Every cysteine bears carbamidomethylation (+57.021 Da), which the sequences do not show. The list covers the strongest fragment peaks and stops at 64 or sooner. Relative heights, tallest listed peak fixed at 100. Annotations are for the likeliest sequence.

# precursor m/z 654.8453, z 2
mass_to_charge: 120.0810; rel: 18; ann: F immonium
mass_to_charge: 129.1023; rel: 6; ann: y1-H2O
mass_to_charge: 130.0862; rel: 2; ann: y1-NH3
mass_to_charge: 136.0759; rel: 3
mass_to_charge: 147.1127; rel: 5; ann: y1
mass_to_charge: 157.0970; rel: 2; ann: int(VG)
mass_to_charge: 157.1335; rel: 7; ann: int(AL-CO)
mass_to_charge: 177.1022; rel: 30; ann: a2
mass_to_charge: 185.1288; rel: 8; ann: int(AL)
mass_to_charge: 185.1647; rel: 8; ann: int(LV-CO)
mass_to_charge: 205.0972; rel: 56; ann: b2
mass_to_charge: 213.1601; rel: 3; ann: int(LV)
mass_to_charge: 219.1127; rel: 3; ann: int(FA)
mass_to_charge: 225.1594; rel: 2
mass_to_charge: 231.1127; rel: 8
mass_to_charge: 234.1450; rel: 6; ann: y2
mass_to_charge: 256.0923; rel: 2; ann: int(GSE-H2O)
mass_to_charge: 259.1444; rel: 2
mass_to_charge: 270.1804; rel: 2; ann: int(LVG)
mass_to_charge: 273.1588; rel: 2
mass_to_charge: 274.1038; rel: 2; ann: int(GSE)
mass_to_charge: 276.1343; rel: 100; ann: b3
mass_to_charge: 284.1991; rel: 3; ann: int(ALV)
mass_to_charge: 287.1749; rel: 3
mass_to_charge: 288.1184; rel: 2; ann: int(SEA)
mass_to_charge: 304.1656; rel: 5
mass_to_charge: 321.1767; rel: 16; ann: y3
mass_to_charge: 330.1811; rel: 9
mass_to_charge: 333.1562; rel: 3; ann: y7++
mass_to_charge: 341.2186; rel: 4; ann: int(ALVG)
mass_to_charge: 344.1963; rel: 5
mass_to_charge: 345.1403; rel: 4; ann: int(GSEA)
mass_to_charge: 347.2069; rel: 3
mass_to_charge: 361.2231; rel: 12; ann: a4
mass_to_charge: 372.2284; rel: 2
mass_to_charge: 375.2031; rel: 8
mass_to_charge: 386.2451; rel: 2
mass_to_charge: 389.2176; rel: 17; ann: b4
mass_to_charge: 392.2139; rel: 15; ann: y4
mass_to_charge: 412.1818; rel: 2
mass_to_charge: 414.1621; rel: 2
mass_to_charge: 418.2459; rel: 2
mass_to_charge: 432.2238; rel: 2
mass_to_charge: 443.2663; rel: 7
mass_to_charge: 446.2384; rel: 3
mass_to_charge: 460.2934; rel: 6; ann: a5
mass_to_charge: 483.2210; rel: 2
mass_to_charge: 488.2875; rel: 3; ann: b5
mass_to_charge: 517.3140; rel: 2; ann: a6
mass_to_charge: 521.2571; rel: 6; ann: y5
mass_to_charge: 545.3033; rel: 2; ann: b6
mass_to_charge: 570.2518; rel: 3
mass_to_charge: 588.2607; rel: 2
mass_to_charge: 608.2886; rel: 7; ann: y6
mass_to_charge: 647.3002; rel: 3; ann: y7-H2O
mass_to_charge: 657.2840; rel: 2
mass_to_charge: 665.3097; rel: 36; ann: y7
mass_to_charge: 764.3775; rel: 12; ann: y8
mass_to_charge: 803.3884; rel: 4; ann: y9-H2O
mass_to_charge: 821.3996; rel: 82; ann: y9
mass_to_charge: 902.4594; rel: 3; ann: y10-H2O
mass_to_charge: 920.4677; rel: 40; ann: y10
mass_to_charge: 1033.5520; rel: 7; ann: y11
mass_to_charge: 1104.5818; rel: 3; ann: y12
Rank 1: GFALVGVGSEASSK
ID confidence: 99%
Modifications: none | Elemental formula: C57H93N15O20 | Calculated mass: 1307.6721 Da | Mass error: +3.0 ppm | Share of listed intensity explained: 87% | Backbone bonds with an ion: 12 of 13 | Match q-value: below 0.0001 | Protein's organism: Homo sapiens | Measured neutral mass: 1307.676 Da

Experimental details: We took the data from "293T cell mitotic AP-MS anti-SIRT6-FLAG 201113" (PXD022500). Organism of origin: Homo sapiens. The sample was digested using trypsin. Instrument and fragmentation method: Q Exactive HF, HCD.